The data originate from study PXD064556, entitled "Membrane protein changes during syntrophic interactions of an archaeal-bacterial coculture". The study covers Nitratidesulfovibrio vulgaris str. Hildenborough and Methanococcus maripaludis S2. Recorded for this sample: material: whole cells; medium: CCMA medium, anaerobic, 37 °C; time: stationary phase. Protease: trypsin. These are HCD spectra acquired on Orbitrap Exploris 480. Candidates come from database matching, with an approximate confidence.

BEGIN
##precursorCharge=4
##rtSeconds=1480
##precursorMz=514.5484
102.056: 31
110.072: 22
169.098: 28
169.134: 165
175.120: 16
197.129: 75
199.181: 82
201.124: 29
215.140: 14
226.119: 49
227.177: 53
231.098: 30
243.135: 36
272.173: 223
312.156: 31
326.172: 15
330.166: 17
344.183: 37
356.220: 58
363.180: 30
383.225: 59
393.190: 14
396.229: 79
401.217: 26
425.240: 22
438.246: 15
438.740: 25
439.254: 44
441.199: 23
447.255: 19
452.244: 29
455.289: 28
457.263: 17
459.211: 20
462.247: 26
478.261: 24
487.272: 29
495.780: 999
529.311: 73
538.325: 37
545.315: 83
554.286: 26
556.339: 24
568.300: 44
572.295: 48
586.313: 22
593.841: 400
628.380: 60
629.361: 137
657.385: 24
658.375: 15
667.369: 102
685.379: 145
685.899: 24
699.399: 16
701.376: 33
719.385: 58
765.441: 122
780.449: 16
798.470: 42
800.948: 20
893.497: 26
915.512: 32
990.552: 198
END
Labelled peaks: 495.78 (y8^2+), 593.84 (y10^2+), 272.17 (y2), 990.55 (y8), 169.13 (internal PV-CO), 685.38 (b6), 629.36 (y11^2+), 765.44 (y6), 667.37 (b6-H2O), 545.32 (y9^2+), 199.18 (a2), 396.23 (y10^3+), 197.13 (internal PV), 529.31 (y4), 628.38 (y5), 383.23 (y6^2+), 719.39 (internal PQHVKE), 356.22 (b3), 227.18 (b2), 226.12 (internal PQ), 798.47 (b7), 344.18 (internal TEI), 538.33 (b5-H2O), 243.14 (internal LE), 312.16 (internal EVT-H2O), 102.06 (imm. E), 231.10 (internal TE), 363.18 (internal PQH), 487.27 (y8-NH3^2+), 201.12 (internal VT), 169.10 (internal AP), 455.29 (b4), 401.22 (y3), 462.25 (internal VPQH), 893.50 (y7), 438.74 (y7-NH3^2+), 657.39 (a6), 556.34 (b5), 685.90 (y12^2+), 110.07 (imm. H), 800.95 (y14^2+), 459.21 (internal EVTE), 447.26 (y7^2+), 330.17 (internal EVT), 175.12 (y1), 780.45 (b7-H2O), 438.25 (y7-H2O^2+), 326.17 (internal TEI-H2O), 658.38 (internal PVPQHV), 215.14 (internal LE-CO)
Putative IDs:
#1 LLEVTEIAPVPQHVKEPR | secure
Mods: none; Formula: C93H155N25O27; Monoisotopic mass: 2054.1524 Da; Bonds covered: 16 of 17; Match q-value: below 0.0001